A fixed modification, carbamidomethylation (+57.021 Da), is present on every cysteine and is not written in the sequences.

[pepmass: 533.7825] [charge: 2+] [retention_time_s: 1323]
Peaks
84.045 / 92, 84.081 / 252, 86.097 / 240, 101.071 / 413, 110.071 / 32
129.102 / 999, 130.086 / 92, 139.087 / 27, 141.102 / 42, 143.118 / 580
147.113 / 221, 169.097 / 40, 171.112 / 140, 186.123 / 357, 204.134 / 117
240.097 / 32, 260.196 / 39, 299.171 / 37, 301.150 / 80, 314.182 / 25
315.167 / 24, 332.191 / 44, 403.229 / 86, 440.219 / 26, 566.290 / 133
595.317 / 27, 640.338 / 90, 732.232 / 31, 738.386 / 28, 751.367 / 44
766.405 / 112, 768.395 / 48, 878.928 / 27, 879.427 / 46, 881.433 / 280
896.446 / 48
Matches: {"GKDSLYAQGK": 0.99}
Formula: C46H75N13O16; Mass error: +4.7 ppm; Share of listed intensity explained: 73%; Bond coverage: 7 of 9; Taxon: Homo sapiens; Observed mass: 1065.550 Da; Order not fixed by the main ion series: G1-K2, S4-L5
Labelled peaks:
84.045: Imm-Q-17
84.081: Imm-K-17
86.097: Imm-L/I
101.071: Imm-Q
129.102: y1-18
130.086: y1-17
147.113: y1
169.097: b2-17
186.123: b2
204.134: y2
301.150: b3
314.182: y3-18
315.167: y3-17
332.191: y3
403.229: y4
566.290: y5
766.405: y7
881.433: y8

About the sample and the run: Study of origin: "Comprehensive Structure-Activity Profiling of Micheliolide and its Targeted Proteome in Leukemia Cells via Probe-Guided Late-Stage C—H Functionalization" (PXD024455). Sample: Homo sapiens. Sample details: strain: M9-ENL1; material: cell lysate; extract: neutravidin pull-down with biotinylated micheliolide probe. Peptides were produced with trypsin as the protease. Spectra from Q Exactive Plus, fragmentation method HCD.